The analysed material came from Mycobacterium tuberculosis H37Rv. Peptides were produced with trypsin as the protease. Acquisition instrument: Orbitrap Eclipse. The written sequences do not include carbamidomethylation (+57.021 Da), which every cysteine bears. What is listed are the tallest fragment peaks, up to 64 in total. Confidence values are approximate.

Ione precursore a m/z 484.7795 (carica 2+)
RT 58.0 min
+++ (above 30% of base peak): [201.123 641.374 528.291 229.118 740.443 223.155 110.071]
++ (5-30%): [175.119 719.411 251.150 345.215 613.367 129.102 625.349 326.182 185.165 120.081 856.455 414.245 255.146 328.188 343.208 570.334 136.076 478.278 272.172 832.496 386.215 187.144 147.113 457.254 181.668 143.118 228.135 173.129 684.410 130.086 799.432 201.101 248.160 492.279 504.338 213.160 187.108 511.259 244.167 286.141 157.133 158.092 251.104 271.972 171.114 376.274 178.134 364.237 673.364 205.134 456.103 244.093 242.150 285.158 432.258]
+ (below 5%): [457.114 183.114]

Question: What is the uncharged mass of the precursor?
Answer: From (m/z − 1.00728) × 2 we get 967.544 Da.

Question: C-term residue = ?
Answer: Residue: arginine (R).

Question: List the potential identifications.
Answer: DLVINAPAR
Probability: 0.98

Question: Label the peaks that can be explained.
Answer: y1-NH3 (158.092); y1 (175.119); internal LV-CO (185.165); a2 (201.123); internal LV (213.160); internal IN (228.135); b2 (229.118); y3-NH3 (326.182); b3 (328.188); y3 (343.208); y4 (414.245); y5-NH3 (511.259); y5 (528.291); y6 (641.374); y7 (740.443)
Likely interfering peptide: HIINFPTK/2 at m/z 485.28, with y1 (147.113); y2 (248.160); b2 (251.150); y3 (345.215); b3 (364.237); b4 (478.278); y4 (492.279); b5 (625.349); y6 (719.411); y7 (832.496)